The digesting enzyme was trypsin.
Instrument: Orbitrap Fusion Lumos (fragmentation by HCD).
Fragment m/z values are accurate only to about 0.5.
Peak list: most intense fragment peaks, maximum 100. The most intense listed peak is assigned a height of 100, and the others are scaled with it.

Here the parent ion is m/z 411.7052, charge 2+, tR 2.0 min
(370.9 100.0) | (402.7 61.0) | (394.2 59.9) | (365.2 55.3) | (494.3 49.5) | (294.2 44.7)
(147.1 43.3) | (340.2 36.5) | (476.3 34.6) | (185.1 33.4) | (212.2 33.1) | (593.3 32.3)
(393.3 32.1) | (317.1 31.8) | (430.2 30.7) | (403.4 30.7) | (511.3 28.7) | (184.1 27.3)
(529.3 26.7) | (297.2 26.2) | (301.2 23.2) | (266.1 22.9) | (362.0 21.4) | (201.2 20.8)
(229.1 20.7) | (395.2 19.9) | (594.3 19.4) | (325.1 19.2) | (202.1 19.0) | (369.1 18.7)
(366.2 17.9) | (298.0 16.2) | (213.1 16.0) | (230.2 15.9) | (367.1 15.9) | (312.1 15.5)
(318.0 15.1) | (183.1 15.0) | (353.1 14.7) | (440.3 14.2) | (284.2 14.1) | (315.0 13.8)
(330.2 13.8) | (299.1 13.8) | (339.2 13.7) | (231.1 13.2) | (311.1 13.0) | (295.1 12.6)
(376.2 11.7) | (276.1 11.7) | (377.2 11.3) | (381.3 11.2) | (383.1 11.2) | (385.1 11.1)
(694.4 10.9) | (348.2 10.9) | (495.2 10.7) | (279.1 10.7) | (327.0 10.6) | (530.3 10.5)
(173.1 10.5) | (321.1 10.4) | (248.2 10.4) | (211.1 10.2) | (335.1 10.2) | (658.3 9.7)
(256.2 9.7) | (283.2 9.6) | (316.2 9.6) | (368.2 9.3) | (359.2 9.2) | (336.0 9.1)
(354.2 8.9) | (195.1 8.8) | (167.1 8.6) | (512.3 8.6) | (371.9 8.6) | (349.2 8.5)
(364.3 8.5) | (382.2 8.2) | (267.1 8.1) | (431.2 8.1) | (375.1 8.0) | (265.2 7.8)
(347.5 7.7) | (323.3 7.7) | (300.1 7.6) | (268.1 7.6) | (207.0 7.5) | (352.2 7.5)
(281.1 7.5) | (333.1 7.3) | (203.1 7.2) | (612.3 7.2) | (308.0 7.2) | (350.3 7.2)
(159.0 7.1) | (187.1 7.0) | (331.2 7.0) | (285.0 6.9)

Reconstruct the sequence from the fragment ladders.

The neutral mass calculated from the precursor m/z 411.7052 and charge 2+ is 821.396 Da.

y series | from C-terminus | start H2O + H+ (19.018):
y1 147.1: +128.1 = K/Q
y2 294.2: +147.1 = perhaps F, or M(+15.99)
y3 365.2: +71.0 = A
y4 494.3: +129.1 = E
y5 593.3: +99.0 = V
y6 694.4: +101.1 = T
What remains between the final y ion and the whole peptide (MH+)? 128.0 = K/Q

Take a proton (1.007) as the start and read the b series from the N-terminus:
b2 230.2: +229.2 = maybe D + N, or K/Q + T; order not shown
b 529.3: +299.1 = maybe L/I + W; order not shown
Gap from the last b ion to MH+ - H2O: 275.1 = maybe F + K/Q, or K/Q + M(+15.99); order not shown

What the steps support is (K/Q)TVEA[gap 147.1](K/Q); they leave the rest open.

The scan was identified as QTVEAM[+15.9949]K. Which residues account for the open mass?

Gap 147.1 -> M[+15.9949] (147.035)
Whole peptide: calculated 821.395 Da, measured 821.396.

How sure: 99%
Fragment assignments:
- y1, 147.1
- b2-H2O, 212.2
- b2, 230.2
- y2, 294.2
- a3, 301.2
- b3-H2O, 311.1
- b3-NH3, 312.1
- y3, 365.2
- y3 isotope, 366.2
- parent-H2O^2+, 402.7
- b4-H2O, 440.3
- y4, 494.3
- y4 isotope, 495.2
- b5-H2O, 511.3
- b5, 529.3
- b5 isotope, 530.3
- y5, 593.3
- b6-H2O, 658.3
- y6, 694.4